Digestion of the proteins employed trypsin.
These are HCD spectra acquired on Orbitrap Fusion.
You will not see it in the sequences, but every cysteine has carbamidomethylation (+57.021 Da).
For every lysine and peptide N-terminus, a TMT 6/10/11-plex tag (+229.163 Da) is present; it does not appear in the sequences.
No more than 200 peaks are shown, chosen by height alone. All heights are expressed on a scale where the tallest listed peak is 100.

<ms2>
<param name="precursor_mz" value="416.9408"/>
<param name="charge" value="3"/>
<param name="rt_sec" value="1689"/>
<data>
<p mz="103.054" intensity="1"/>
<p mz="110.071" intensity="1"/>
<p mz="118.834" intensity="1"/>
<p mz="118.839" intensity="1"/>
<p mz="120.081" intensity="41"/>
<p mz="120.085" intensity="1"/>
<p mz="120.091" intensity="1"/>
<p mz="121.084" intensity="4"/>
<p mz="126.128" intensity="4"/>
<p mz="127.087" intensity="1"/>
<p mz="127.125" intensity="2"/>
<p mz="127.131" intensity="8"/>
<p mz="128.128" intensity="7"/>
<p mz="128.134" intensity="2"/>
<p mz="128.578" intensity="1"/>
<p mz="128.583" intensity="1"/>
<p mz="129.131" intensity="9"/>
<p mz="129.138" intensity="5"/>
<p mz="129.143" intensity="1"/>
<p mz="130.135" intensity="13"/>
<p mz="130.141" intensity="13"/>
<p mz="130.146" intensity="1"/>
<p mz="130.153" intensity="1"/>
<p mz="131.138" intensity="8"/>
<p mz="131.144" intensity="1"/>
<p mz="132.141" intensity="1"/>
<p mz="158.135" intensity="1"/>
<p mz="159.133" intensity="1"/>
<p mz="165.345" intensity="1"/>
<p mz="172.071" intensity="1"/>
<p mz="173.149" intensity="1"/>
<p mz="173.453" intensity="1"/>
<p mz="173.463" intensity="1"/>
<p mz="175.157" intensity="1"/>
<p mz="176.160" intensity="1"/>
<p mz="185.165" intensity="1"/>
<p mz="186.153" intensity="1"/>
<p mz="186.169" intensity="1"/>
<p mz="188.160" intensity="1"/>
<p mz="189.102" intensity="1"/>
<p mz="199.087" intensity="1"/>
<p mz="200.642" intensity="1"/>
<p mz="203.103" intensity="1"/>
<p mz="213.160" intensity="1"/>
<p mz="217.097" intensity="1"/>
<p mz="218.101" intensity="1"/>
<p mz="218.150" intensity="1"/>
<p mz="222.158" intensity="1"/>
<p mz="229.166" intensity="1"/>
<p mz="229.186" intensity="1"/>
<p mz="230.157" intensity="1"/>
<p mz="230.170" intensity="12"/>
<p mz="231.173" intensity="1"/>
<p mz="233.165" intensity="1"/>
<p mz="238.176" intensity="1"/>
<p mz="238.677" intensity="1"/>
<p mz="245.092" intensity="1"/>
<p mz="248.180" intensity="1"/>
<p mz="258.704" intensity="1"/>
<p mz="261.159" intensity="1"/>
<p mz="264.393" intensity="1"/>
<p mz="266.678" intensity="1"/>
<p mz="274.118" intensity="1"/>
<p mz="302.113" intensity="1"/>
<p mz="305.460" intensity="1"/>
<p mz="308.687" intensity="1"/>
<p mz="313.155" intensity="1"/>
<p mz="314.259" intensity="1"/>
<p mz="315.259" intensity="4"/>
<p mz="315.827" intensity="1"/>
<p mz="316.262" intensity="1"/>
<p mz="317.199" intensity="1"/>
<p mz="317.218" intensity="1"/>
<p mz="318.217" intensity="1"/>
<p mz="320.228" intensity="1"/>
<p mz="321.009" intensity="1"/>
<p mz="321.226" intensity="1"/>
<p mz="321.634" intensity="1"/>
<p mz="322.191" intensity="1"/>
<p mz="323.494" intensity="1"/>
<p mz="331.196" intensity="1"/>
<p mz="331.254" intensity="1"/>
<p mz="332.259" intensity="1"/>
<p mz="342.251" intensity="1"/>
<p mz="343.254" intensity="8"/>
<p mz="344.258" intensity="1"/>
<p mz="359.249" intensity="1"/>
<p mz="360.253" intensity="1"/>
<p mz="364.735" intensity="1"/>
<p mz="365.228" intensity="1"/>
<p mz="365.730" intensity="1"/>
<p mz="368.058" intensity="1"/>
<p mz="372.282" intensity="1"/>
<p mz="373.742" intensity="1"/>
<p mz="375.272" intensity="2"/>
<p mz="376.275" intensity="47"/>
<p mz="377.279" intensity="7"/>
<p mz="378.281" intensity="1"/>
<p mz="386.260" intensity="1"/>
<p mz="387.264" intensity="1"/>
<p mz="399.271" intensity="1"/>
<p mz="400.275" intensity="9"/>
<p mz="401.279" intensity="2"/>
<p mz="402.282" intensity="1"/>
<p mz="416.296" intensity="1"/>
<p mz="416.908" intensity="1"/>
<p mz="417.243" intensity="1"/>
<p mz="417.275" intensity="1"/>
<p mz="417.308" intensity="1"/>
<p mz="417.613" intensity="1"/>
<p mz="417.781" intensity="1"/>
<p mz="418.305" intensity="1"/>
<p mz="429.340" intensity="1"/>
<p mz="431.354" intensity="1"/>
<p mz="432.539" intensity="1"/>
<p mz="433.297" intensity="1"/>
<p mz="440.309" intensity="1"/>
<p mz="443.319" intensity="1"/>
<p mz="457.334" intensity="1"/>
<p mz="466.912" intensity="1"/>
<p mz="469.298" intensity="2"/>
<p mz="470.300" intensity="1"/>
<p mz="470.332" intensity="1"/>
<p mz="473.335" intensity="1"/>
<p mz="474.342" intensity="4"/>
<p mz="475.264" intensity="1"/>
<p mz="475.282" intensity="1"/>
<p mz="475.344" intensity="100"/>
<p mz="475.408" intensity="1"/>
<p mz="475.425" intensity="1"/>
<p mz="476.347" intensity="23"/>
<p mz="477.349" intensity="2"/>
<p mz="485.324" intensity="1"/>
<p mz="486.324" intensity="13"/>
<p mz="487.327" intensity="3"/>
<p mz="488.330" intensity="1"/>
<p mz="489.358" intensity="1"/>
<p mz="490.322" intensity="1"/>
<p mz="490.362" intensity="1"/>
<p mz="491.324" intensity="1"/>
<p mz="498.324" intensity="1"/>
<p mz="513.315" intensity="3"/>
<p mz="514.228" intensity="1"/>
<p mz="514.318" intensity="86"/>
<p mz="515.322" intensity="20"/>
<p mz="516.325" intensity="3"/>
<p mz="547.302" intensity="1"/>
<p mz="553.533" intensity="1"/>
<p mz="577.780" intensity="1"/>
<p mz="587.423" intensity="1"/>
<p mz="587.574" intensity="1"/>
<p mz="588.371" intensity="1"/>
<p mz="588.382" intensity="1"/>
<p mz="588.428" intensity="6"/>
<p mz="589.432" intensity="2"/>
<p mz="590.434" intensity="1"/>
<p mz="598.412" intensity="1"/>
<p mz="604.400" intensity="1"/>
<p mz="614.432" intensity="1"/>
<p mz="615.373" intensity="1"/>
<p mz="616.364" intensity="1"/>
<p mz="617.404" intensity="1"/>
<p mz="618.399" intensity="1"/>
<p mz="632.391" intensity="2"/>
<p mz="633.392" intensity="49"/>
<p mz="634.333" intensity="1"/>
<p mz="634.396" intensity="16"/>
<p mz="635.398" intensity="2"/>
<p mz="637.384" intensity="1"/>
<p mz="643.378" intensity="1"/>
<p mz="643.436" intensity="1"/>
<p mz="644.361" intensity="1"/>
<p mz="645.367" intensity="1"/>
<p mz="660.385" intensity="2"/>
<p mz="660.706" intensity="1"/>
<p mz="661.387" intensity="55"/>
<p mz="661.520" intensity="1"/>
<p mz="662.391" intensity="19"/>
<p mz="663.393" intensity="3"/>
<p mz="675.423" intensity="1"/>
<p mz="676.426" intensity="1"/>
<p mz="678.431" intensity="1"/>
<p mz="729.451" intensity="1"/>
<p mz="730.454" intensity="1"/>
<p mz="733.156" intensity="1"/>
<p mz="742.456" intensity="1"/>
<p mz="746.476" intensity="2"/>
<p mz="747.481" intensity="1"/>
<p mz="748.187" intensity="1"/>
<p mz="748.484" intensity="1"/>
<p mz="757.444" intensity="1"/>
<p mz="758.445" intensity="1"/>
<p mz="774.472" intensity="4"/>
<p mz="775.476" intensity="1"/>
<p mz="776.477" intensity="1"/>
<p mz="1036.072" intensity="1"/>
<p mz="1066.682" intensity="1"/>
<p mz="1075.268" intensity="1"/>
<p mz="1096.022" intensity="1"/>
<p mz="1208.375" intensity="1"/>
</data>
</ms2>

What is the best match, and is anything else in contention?
* IGNFIVK, confident

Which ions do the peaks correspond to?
[(475.344, "y2"), (514.318, "b3"), (661.387, "b4"), (633.392, "a4"), (376.275, "y1"), (120.081, "Imm-F"), (476.347, "y2 13C"), (515.322, "b3 13C"), (662.391, "b4 13C"), (634.396, "a4 13C"), (130.135, "reporter"), (486.324, "a3"), (130.141, "reporter"), (230.170, "tag ion"), (400.275, "b2"), (129.131, "reporter"), (127.131, "reporter"), (343.254, "b1"), (131.138, "reporter"), (377.279, "y1 13C"), (128.128, "reporter"), (588.428, "y3"), (129.138, "reporter"), (126.128, "reporter"), (315.259, "a1"), (121.084, "Imm-F 13C"), (774.472, "b5"), (487.327, "a3 13C"), (663.393, "b4 13C2"), (516.325, "b3 13C2"), (128.134, "reporter"), (477.349, "y2 13C2"), (635.398, "a4 13C2"), (746.476, "a5"), (589.432, "y3 13C"), (127.125, "reporter"), (401.279, "b2 13C"), (185.165, "int. IV-CO"), (775.476, "b5 13C"), (344.258, "b1 13C"), (359.249, "y1-NH3"), (238.176, "y2++"), (233.165, "int. FI-CO"), (231.173, "tag ion 13C"), (378.281, "y1 13C2"), (747.481, "a5 13C"), (644.361, "b4-NH3"), (643.378, "b4-H2O"), (757.444, "b5-NH3"), (457.334, "y2-H2O"), (131.144, "reporter"), (748.484, "a5 13C2"), (316.262, "a1 13C"), (372.282, "a2"), (132.141, "reporter 13C"), (590.434, "y3 13C2"), (645.367, "b4-NH3 13C"), (776.477, "b5 13C2"), (186.169, "int. IV-CO 13C"), (172.071, "int. GN"), (130.146, "reporter"), (360.253, "y1-NH3 13C"), (758.445, "b5-NH3 13C"), (402.282, "b2 13C2"), (238.677, "y2++ 13C"), (213.160, "int. IV"), (261.159, "int. FI"), (488.330, "a3 13C2"), (129.143, "reporter")]